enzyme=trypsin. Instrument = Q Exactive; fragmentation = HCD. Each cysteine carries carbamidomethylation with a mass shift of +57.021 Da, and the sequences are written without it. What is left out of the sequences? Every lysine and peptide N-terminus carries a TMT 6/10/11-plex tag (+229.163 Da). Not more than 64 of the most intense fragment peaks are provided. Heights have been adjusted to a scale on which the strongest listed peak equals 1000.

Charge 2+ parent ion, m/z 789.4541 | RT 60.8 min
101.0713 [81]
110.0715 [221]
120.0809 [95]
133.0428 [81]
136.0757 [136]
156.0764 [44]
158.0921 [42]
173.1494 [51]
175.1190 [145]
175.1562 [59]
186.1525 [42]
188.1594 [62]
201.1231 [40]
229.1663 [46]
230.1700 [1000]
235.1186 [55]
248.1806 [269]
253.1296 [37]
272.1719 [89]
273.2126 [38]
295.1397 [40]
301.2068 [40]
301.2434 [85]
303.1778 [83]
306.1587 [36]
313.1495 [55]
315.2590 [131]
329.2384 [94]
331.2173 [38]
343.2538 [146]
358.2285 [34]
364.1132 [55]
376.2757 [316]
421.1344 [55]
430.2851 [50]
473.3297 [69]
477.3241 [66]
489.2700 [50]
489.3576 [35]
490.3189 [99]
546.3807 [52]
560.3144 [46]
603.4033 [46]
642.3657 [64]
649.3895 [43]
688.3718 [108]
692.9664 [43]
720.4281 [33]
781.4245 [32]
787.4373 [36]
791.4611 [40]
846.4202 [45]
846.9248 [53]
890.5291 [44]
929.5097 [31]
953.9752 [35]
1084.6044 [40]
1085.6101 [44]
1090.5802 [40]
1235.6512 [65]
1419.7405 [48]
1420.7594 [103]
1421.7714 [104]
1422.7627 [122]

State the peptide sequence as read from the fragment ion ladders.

Precursor (2+) at m/z 789.4541: neutral mass 1576.894 Da.

y ions in order from the C-terminus, measured from water plus a proton (19.018):
y1 376.2757: +357.2579 = K(+229.16)
y2 489.3576: +113.0819 = L/I
y3 649.3895: +160.0319 = C(+57.02)
y4 720.4281: +71.0386 = A
y5 791.4611: +71.0330 = A
y6 890.5291: +99.0680 = V
y? 1235.6512: +345.1221 = a gap, not read here
What is left from the last y ion to MH+: 342.25 = L/I with the terminal +229.16

The b ions, taken from the N-terminus, build up from a proton (1.007):
b1 343.2538: +342.2465 = L/I with the terminal +229.16
b? 688.3718: +345.1180 = a gap, not read here
b? 787.4373: +99.0655 = V
b? 929.5097: +142.0724 = possibly A + A
Last b ion to MH+ minus water: 630.38 = a gap, not read here

Result: L(345.1180 Da)VAACLK, incomplete where a mass is shown. Mass does not tell L from I, so L stands for either.

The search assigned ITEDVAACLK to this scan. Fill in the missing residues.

The gap of 345.1180 is TED, calculated 345.117.
Calculated mass 1576.890 Da; observed 1576.894 Da.

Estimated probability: 0.99
Fragment ions: 133.0428: imm C(cam), 230.1700: intact tag, 315.2590: a1, 343.2538: b1, 376.2757: y1, 489.3576: y2, 649.3895: y3, 688.3718: b4, 720.4281: y4, 787.4373: b5, 791.4611: y5, 890.5291: y6, 929.5097: b7, 1235.6512: y9